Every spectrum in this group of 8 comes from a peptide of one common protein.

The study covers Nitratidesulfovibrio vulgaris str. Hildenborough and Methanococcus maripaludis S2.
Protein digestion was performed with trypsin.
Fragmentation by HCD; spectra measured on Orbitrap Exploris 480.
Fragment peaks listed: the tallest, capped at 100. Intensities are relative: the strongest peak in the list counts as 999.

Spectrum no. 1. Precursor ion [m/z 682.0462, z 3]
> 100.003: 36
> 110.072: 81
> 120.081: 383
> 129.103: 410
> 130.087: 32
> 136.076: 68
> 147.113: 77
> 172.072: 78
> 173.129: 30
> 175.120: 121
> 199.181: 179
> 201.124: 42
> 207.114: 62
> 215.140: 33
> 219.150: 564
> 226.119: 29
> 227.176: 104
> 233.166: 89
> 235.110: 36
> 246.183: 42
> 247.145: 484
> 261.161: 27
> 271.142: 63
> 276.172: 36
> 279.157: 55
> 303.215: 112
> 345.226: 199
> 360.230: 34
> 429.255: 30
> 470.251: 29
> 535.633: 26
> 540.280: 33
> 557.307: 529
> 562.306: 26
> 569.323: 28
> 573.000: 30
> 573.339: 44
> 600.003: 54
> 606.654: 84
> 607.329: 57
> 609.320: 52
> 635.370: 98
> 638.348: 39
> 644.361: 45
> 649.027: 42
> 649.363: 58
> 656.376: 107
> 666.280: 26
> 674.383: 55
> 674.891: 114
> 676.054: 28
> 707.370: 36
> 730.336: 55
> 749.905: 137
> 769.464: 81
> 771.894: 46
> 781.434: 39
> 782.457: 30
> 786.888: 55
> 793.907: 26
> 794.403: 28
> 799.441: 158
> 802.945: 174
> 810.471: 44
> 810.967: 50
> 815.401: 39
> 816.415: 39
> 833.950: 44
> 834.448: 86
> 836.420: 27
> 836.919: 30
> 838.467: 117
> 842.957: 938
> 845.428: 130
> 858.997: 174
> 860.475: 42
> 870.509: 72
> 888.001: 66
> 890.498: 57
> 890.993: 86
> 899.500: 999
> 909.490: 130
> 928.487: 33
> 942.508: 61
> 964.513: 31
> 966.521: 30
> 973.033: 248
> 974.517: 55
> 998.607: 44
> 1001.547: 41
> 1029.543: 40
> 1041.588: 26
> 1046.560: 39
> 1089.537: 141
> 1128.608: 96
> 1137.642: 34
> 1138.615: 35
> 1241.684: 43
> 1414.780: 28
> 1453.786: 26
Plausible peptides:
1. VFISVNDRDKTLVPDVAR 99%
Matched peaks: 120.081 = imm F, 173.129 = IS-CO internal, 175.120 = y1+, 201.124 = IS internal, 215.140 = TL internal, 219.150 = a2+, 233.166 = FI-CO internal, 247.145 = b2+, 261.161 = FI internal, 279.157 = y5++, 345.226 = y3+, 360.230 = b3+, 429.255 = b4-H2O+, 540.280 = y5-NH3+, 557.307 = y5+, 562.306 = y15+++, 600.003 = y16+++, 635.370 = y11++, 649.027 = y17+++, 649.363 = y17+++ isotope, 656.376 = y6+, 749.905 = y13++, 769.464 = y7+, 799.441 = y14++, 833.950 = y15-H2O++, 834.448 = y15-NH3++, 842.957 = y15++, 870.509 = y8+, 890.498 = y16-H2O++, 890.993 = b16-H2O++, 899.500 = y16++, 964.513 = y17-NH3++, 973.033 = y17++, 998.607 = y9+

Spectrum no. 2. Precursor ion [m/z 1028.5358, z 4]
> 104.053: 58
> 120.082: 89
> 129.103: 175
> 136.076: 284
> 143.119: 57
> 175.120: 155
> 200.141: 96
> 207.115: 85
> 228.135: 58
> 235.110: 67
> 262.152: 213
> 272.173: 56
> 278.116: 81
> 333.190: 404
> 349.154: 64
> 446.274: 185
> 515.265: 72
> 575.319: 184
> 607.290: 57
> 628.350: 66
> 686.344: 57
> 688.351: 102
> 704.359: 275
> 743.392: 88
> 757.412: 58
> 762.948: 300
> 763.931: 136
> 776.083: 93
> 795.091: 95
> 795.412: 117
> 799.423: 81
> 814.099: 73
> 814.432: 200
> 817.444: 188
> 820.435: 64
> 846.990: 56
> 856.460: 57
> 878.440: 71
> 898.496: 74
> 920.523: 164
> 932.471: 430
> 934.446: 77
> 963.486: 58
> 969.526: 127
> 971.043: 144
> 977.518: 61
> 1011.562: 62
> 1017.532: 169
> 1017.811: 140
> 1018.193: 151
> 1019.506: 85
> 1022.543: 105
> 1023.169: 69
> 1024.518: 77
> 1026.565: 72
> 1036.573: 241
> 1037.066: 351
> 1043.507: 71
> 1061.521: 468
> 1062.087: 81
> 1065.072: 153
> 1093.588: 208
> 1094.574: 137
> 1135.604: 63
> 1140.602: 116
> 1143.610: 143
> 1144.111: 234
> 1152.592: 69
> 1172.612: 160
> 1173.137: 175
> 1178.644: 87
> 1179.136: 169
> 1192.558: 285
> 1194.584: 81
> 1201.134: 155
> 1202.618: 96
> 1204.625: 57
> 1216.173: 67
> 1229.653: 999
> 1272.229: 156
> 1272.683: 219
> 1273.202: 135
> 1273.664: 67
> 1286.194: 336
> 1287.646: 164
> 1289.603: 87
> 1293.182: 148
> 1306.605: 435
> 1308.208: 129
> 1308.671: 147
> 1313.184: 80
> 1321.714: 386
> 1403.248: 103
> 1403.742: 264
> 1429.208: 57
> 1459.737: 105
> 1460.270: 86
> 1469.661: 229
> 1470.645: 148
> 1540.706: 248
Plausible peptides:
1. RLGTEMPFPLIIRPAFTMGGTGGGIAYNMEDLEEIASR 90%
Matched peaks: 104.053 = imm M, 120.082 = imm F, 136.076 = imm Y, 175.120 = y1+, 207.115 = AY-CO internal, 228.135 = GGI internal, 235.110 = AY internal, 262.152 = y2+, 278.116 = YN internal, 333.190 = y3+, 349.154 = AYN internal, 446.274 = y4+, 515.265 = b9++, 575.319 = y5+, 628.350 = b11++, 686.344 = y6-H2O+, 688.351 = b6+, 704.359 = y6+, 762.948 = b13++, 799.423 = y7-H2O+, 817.444 = y7+, 846.990 = b15++, 920.523 = b16++, 932.471 = b8+, 971.043 = b17++, 1017.532 = b29+++, 1036.573 = b18++, 1037.066 = b18++ isotope, 1043.507 = y9-H2O+, 1061.521 = y9+, 1065.072 = b19++, 1093.588 = b20++, 1135.604 = b21-NH3++, 1144.111 = b21++, 1172.612 = b22++, 1192.558 = y10+, 1201.134 = b23++, 1229.653 = b24++, 1286.194 = b25++, 1306.605 = y11+, 1313.184 = b26-NH3++, 1321.714 = b26++, 1403.248 = b27++, 1403.742 = b27++ isotope, 1460.270 = b28++, 1469.661 = y12+, 1540.706 = y13+

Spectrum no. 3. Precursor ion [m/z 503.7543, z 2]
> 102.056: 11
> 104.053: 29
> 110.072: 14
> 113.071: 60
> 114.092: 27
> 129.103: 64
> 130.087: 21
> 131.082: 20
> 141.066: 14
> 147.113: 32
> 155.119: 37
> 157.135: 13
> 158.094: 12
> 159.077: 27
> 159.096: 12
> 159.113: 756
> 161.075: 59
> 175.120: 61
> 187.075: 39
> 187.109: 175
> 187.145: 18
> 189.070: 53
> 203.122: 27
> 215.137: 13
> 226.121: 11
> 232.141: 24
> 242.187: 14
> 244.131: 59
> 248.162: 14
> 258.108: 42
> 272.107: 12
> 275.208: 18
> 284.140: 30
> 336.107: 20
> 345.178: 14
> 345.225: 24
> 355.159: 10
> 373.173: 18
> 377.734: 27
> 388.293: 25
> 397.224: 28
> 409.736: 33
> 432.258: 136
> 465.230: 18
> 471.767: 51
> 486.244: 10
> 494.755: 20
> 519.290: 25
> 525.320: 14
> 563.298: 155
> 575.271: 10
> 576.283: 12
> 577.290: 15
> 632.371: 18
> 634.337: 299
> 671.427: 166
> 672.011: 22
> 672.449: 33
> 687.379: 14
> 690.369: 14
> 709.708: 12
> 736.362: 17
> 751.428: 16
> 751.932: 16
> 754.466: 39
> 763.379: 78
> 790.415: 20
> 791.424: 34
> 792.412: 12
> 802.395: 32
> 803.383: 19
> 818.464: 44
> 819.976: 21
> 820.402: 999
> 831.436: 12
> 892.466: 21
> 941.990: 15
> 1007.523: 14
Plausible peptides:
1. SVGEAMSIGR 99%
Matched peaks: 102.056 = imm E, 104.053 = imm M, 158.094 = y1-NH3+, 159.113 = a2+, 175.120 = y1+, 187.109 = b2+, 226.121 = b3-H2O+, 232.141 = y2+, 244.131 = b3+, 258.108 = GEA internal, 345.178 = a4+, 345.225 = y3+, 355.159 = b4-H2O+, 373.173 = b4+, 432.258 = y4+, 563.298 = y5+, 634.337 = y6+, 763.379 = y7+, 802.395 = y8-H2O+, 820.402 = y8+

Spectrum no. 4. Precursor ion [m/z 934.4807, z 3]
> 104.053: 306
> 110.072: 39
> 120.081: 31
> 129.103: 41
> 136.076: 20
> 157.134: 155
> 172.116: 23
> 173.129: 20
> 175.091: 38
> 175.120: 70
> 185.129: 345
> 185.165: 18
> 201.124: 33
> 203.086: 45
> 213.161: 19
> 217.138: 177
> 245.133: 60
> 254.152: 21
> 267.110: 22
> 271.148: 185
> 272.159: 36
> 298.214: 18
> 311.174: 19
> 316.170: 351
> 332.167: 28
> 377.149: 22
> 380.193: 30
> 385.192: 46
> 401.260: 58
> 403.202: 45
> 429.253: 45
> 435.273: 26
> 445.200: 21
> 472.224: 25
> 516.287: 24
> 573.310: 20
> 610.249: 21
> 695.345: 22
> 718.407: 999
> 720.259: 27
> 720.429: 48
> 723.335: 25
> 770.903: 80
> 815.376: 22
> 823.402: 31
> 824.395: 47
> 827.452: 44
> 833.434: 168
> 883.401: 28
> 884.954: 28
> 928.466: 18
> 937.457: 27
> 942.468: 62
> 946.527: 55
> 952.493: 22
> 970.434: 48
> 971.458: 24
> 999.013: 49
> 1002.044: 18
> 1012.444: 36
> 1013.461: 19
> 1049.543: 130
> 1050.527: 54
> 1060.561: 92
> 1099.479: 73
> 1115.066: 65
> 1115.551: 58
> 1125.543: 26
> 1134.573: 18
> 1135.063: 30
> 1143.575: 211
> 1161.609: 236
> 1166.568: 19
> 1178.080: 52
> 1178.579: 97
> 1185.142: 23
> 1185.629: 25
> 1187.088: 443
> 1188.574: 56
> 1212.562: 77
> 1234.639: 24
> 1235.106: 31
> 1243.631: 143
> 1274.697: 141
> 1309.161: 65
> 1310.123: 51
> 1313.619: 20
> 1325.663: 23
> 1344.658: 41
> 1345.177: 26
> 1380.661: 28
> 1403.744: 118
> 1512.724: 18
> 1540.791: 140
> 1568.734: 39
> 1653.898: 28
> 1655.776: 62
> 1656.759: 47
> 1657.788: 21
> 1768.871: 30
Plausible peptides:
1. LAMLSGMTIDDIHEITNIDPWFLR 99%
Matched peaks: 104.053 = imm M, 110.072 = imm H, 120.081 = imm F, 157.134 = a2+, 173.129 = LS-CO internal, 175.091 = AM-CO internal, 175.120 = y1+, 185.129 = b2+, 201.124 = LS internal, 203.086 = AM internal, 217.138 = ML-CO internal, 245.133 = ML internal, 267.110 = HE internal, 311.174 = y4++, 316.170 = b3+, 332.167 = MLS internal, 377.149 = SGMT internal, 380.193 = IHE internal, 401.260 = a4+, 403.202 = AMLS internal, 429.253 = b4+, 435.273 = y3+, 516.287 = b5+, 573.310 = b6+, 718.407 = y5+, 770.903 = y12++, 827.452 = y13++, 833.434 = y6+, 884.954 = y14++, 928.466 = b17++, 942.468 = y15++, 946.527 = y7+, 999.013 = y16++, 1049.543 = y17++, 1060.561 = y8+, 1115.066 = y18++, 1134.573 = y19-H2O++, 1135.063 = y19-NH3++, 1143.575 = y19++, 1161.609 = y9+, 1178.080 = y20-H2O++, 1178.579 = y20-NH3++, 1187.088 = y20++, 1234.639 = y21-H2O++, 1235.106 = y21-NH3++, 1243.631 = y21++, 1274.697 = y10+, 1309.161 = y22++, 1344.658 = y23++, 1380.661 = b13-H2O+, 1403.744 = y11+, 1540.791 = y12+, 1653.898 = y13+, 1768.871 = y14+

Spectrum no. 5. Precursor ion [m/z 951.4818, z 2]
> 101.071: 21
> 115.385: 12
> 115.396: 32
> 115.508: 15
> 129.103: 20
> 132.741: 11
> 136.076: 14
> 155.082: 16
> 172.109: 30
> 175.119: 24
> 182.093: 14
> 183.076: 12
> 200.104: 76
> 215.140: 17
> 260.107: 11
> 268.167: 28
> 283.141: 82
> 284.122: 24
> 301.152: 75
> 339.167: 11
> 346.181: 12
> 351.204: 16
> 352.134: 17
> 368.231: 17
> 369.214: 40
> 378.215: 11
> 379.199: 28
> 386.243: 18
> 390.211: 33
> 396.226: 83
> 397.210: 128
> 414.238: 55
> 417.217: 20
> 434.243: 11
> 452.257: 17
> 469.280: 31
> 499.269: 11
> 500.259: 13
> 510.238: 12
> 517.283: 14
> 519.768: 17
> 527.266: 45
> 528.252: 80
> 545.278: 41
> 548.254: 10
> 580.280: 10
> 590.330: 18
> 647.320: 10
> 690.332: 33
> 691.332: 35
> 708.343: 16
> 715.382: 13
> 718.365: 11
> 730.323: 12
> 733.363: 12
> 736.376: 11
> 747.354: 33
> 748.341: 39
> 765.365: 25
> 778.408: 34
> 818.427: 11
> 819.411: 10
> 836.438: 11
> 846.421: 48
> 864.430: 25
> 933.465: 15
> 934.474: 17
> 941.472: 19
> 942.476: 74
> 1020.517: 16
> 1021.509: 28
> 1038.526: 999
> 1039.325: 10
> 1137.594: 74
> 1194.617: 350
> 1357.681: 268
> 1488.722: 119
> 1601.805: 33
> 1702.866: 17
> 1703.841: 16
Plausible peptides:
1. QATLMYGVPYSTTVSGAR 99%
Matched peaks: 101.071 = a1+, 136.076 = imm Y, 172.109 = a2+, 175.119 = y1+, 182.093 = b2-H2O+, 183.076 = b2-NH3+, 200.104 = b2+, 215.140 = TL internal, 283.141 = b3-H2O+, 284.122 = b3-NH3+, 301.152 = b3+, 346.181 = TLM internal, 352.134 = MYG internal, 386.243 = a4+, 390.211 = y4+, 396.226 = b4-H2O+, 397.210 = b4-NH3+, 414.238 = b4+, 417.217 = ATLM internal, 517.283 = a5+, 519.768 = y10++, 527.266 = b5-H2O+, 528.252 = b5-NH3+, 545.278 = b5+, 590.330 = y6+, 690.332 = b6-H2O+, 708.343 = b6+, 747.354 = b7-H2O+, 748.341 = b7-NH3+, 765.365 = b7+, 778.408 = y8+, 836.438 = a8+, 846.421 = b8-H2O+, 864.430 = b8+, 941.472 = y9+, 942.476 = parent-H2O++, 1020.517 = y10-H2O+, 1021.509 = y10-NH3+, 1038.526 = y10+, 1137.594 = y11+, 1194.617 = y12+, 1357.681 = y13+, 1488.722 = y14+, 1601.805 = y15+, 1702.866 = y16+

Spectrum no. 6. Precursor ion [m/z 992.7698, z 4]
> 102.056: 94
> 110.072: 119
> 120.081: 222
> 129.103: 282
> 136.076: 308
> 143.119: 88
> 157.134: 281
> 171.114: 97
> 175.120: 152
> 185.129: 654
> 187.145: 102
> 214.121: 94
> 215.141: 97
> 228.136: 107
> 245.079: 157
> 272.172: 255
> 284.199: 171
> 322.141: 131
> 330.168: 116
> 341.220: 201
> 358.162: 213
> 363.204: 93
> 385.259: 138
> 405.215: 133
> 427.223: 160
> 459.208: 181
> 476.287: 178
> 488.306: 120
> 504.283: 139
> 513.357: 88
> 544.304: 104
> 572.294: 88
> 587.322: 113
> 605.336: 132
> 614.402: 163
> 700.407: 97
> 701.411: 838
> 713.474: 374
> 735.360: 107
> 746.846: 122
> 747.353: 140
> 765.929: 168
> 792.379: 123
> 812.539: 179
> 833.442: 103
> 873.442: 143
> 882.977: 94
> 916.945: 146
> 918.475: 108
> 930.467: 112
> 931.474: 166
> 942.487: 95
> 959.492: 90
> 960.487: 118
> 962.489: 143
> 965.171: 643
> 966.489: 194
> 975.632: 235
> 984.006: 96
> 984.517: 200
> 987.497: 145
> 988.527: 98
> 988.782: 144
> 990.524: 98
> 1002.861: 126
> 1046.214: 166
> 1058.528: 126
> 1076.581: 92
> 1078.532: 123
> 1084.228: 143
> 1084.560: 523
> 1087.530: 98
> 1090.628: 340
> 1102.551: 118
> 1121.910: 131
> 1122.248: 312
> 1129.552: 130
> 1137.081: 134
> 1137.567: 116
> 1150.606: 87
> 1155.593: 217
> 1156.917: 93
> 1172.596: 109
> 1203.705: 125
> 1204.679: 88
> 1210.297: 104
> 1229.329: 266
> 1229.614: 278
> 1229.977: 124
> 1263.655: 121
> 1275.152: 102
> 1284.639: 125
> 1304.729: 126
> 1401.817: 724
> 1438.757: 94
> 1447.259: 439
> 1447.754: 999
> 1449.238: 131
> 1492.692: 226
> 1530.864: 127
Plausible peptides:
1. LAVGYTLDEIPNDITRETMASFEPTIDYVVTKIPR 99%
Matched peaks: 102.056 = imm E, 120.081 = imm F, 136.076 = imm Y, 143.119 = AV-CO internal, 157.134 = a2+, 171.114 = AV internal, 175.120 = y1+, 185.129 = b2+, 187.145 = TL-CO internal, 215.141 = TL internal, 228.136 = AVG internal, 245.079 = DE internal, 272.172 = y2+, 284.199 = b3+, 322.141 = GYT internal, 330.168 = TLD internal, 341.220 = b4+, 358.162 = LDE internal, 385.259 = y3+, 427.223 = PTID internal, 459.208 = TLDE internal, 476.287 = a5+, 488.306 = y8++, 504.283 = b5+, 513.357 = y4+, 587.322 = b6-H2O+, 605.336 = b6+, 614.402 = y5+, 700.407 = b7-H2O+, 701.411 = y12++, 713.474 = y6+, 765.929 = y13++, 812.539 = y7+, 833.442 = b8+, 882.977 = y15++, 942.487 = b17-NH3++, 962.489 = b9+, 965.171 = y25+++, 988.527 = parent-NH3++++, 988.782 = parent-NH3++++ isotope, 1002.861 = y26+++, 1058.528 = b19-NH3++, 1084.228 = y28+++, 1084.560 = y28+++ isotope, 1090.628 = y9+, 1102.551 = b20++, 1121.910 = y29+++, 1122.248 = y29+++ isotope, 1137.081 = b21-H2O++, 1137.567 = b21-NH3++, 1155.593 = y30+++, 1203.705 = y10+, 1401.817 = y12+, 1438.757 = y25-NH3++, 1447.259 = y25++, 1447.754 = y25++ isotope, 1530.864 = y13+

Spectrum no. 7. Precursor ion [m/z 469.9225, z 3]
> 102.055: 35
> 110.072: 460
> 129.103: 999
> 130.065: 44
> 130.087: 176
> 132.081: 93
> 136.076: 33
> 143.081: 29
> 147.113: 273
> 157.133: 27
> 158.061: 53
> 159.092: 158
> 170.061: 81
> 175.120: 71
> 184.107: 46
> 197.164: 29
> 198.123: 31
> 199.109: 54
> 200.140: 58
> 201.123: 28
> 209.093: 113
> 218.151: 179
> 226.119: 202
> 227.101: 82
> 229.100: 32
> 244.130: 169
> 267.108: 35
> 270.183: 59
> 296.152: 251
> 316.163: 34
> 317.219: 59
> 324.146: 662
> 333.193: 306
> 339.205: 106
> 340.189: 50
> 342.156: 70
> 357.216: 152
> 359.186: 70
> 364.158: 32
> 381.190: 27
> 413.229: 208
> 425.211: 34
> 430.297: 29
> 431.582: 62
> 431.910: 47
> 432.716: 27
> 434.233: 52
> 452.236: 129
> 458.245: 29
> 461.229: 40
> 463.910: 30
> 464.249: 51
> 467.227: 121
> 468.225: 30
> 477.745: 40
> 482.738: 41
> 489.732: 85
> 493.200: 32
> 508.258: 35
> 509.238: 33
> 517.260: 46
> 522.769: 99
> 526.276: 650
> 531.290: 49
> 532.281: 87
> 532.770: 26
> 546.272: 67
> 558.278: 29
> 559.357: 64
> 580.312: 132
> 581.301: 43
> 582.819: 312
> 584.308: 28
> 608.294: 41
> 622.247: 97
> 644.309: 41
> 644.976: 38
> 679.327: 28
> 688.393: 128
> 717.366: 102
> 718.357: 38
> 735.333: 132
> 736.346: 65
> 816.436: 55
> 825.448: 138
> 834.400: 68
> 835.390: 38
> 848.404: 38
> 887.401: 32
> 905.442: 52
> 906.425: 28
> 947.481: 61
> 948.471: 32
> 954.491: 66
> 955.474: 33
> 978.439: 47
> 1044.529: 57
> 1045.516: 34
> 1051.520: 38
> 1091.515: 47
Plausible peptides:
1. DKLPEHEEIVAK 99%
Matched peaks: 102.055 = imm E, 110.072 = imm H, 129.103 = y1-H2O+, 130.087 = y1-NH3+, 147.113 = y1+, 200.140 = y2-H2O+, 201.123 = y2-NH3+, 218.151 = y2+, 226.119 = b2-H2O+, 227.101 = b2-NH3+, 244.130 = b2+, 317.219 = y3+, 339.205 = b3-H2O+, 340.189 = b3-NH3+, 357.216 = b3+, 413.229 = y7++, 425.211 = b7++, 431.582 = y11+++, 464.249 = parent-NH3+++, 477.745 = y8++, 489.732 = b8++, 509.238 = HEEI internal, 526.276 = y9++, 546.272 = b9++, 582.819 = y10++, 622.247 = PEHEE internal, 688.393 = y6+, 735.333 = PEHEEI internal, 825.448 = y7+, 954.491 = y8+
Looks chimeric with: WTKPKDHNSHAPMVHIYER/5 at m/z 470.04, with 175.120 = y1+, 467.227 = y3+, 580.312 = y4+, 717.366 = y5+, 816.436 = y6+, 947.481 = y7+, 1044.529 = y8+

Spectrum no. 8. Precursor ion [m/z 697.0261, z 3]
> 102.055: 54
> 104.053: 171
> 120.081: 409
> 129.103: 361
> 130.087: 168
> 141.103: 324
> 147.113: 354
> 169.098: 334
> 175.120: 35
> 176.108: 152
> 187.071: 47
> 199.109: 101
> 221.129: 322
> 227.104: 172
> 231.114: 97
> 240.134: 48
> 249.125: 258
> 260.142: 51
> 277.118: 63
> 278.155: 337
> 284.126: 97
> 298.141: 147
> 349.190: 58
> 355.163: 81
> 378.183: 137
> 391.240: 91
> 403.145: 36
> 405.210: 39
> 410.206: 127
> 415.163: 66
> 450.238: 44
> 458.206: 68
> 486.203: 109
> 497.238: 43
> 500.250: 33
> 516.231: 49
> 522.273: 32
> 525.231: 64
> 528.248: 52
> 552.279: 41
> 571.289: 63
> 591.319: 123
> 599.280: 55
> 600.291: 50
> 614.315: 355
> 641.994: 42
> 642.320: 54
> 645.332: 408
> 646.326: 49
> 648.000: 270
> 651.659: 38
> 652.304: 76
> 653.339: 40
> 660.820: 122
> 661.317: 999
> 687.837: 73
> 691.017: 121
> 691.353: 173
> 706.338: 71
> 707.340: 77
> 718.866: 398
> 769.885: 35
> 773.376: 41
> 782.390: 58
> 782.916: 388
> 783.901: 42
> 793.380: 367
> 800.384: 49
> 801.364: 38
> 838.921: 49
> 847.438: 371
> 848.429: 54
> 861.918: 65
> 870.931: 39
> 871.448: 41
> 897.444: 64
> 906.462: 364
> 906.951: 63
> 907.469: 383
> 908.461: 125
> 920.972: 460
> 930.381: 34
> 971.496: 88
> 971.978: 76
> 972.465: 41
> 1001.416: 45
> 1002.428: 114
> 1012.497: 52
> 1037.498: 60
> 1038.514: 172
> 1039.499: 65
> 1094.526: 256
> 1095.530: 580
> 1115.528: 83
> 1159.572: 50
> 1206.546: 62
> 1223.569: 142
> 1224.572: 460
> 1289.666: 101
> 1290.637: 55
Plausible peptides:
1. FTFEKFPGARDELTTAMK 99%
Matched peaks: 102.055 = imm E, 104.053 = imm M, 120.081 = imm F, 129.103 = y1-H2O+, 130.087 = y1-NH3+, 147.113 = y1+, 221.129 = a2+, 231.114 = b2-H2O+, 249.125 = b2+, 260.142 = y2-H2O+, 277.118 = FE internal, 278.155 = y2+, 349.190 = y3+, 378.183 = b3-H2O+, 450.238 = y4+, 525.231 = b4+, 591.319 = b10++, 614.315 = y16+++, 645.332 = y12++, 648.000 = y17+++, 653.339 = b5+, 691.017 = parent-H2O+++, 691.353 = parent-NH3+++, 718.866 = y13++, 769.885 = b13++, 782.390 = b6-H2O+, 782.916 = y14++, 800.384 = b6+, 838.921 = y15-NH3++, 847.438 = y15++, 861.918 = b15-H2O++, 870.931 = b15++, 897.444 = b7+, 906.462 = b16++, 920.972 = y16++, 971.496 = y17++, 971.978 = b17++, 1289.666 = y12+
Looks chimeric with: APEGMLSDAEIMK/2 at m/z 696.34, with 169.098 = b2+, 298.141 = b3+, 355.163 = b4+, 391.240 = y3+, 486.203 = b5+, 793.380 = y7+, 1094.526 = y10+, 1223.569 = y11+

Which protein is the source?
Carbamoyl phosphate synthase large chain (carB, Q72FQ1, Nitratidesulfovibrio vulgaris).

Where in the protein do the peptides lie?
RLGTEMPFPLIIRPAFTMGGTGGGIAYNMEDLEEIASR (157-194), LAVGYTLDEIPNDITRETMASFEPTIDYVVTKIPR (326-360), FTFEKFPGARDELTTAMK (361-378), SVGEAMSIGR (379-388), DKLPEHEEIVAK (414-425), LAMLSGMTIDDIHEITNIDPWFLR (439-462), VFISVNDRDKTLVPDVAR (949-966), QATLMYGVPYSTTVSGAR (1035-1052).

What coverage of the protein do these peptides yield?
173 of its 1077 residues (16%).